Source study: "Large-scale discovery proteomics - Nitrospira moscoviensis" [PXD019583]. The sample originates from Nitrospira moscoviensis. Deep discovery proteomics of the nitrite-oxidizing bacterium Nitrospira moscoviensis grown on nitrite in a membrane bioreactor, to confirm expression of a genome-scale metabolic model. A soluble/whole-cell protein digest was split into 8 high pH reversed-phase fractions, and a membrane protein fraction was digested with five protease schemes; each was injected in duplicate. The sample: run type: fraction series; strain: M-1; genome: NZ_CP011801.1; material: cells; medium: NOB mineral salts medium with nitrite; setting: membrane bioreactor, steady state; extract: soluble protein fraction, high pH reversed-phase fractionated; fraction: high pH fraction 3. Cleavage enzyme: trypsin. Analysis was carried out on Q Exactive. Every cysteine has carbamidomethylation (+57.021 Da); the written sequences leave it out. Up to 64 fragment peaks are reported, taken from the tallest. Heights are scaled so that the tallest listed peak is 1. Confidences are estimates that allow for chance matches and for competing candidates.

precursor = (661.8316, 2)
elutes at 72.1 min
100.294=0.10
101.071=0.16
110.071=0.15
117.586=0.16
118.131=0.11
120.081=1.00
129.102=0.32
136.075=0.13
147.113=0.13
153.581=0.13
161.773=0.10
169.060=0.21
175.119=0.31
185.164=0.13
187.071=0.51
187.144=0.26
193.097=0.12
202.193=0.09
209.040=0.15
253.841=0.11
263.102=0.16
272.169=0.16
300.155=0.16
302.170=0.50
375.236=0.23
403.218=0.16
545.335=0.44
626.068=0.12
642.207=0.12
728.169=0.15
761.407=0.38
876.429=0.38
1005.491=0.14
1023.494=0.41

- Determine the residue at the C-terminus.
  That is arginine (R).

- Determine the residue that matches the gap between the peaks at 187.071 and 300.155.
  Spacing 113.084 -> leucine or isoleucine (L/I), residue mass 113.084.

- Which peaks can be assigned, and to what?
  y1 175.119
y3 375.236
y5 545.335
y7 761.407
y8 876.429
y9 1023.494
b2 187.071
b3 300.155
y9-18 1005.491
b2-18 169.060
internal FD 263.102
F immonium 120.081

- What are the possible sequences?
  EGLFDTN(+0.98)AVLSR
Match confidence: secure

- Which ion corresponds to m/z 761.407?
  m/z 761.407 is identified as y7, representing the last 7 residues (TNAVLSR), charge 1+.

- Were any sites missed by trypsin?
  No.

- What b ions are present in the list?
  b2 and b3.

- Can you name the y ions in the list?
  y1, y3, y5, y7, y8 and y9.